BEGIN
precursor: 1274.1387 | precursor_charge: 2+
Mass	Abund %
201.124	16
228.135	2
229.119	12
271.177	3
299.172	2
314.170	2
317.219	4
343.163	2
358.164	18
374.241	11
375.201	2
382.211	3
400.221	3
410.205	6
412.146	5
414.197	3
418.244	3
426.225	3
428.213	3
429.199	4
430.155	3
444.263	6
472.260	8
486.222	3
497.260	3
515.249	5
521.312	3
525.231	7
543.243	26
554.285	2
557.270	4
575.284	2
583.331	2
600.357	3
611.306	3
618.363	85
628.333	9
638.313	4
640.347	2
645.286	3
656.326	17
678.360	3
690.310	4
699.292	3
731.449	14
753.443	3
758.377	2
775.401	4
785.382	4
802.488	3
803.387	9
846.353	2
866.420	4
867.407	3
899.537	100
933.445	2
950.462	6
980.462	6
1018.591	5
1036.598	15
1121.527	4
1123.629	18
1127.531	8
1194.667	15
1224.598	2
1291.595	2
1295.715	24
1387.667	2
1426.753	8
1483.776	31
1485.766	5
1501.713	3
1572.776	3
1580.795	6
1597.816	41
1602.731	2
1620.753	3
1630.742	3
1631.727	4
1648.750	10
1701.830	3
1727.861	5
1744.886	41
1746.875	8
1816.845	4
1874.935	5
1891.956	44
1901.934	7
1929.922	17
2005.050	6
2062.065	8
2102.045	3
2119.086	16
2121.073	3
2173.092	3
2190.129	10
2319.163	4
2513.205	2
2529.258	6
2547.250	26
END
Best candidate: DIEAGGLFFNGMTASHPALPFGGIK (prob. 99%)
Calculated mass: 2546.2628 Da
Error: +0.0 ppm
Intensity explained: 79%
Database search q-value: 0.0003
Protein match: Succinate-semialdehyde dehydrogenase (NADP(+)) 1 (gabD1, A0ABY3YVQ3)
Position in protein: 413-437
Measured neutral mass: 2546.263 Da
Residues the ladder does not order: D1-I2, G23-K25
Assignments:
201.124 a2+
228.135 int. GGL
229.119 b2+
299.172 int. AGGL
314.170 int. IEA
317.219 y3+
358.164 b3+
374.241 y4+
375.201 int. GGLF
429.199 b4+
472.260 int. PFGGI
486.222 b5+
515.249 a6+
521.312 y5+
525.231 b6-H2O+
543.243 b6+
618.363 y6+
628.333 a7+
638.313 b7-H2O+
656.326 b7+
731.449 y7+
785.382 b8-H2O+
802.488 y8+
899.537 y9+
950.462 b9+
1036.598 y10+
1121.527 b11+
1123.629 y11+
1194.667 y12+
1295.715 y13+
1426.753 y14+
1483.776 y15+
1580.795 y16-NH3+
1597.816 y16+
1620.753 a16+
1630.742 b16-H2O+
1631.727 b16-NH3+
1648.750 b16+
1727.861 y17-NH3+
1744.886 y17+
1816.845 b18+
1874.935 y18-NH3+
1891.956 y18+
1901.934 a19+
1929.922 b19+
2005.050 y19+
2062.065 y20+
2102.045 y21-NH3+
2119.086 y21+
2173.092 y22-NH3+
2190.129 y22+
2319.163 y23+

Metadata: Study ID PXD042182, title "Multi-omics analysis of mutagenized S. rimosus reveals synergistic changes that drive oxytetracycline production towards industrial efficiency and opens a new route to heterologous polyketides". The sample material stems from Streptomyces rimosus subsp. rimosus. Sample details: material: cells. Proteins were digested with trypsin. Tandem mass spectra were obtained on Q Exactive HF. Fragments with a clear isotope pattern were recalculated as singly charged ions.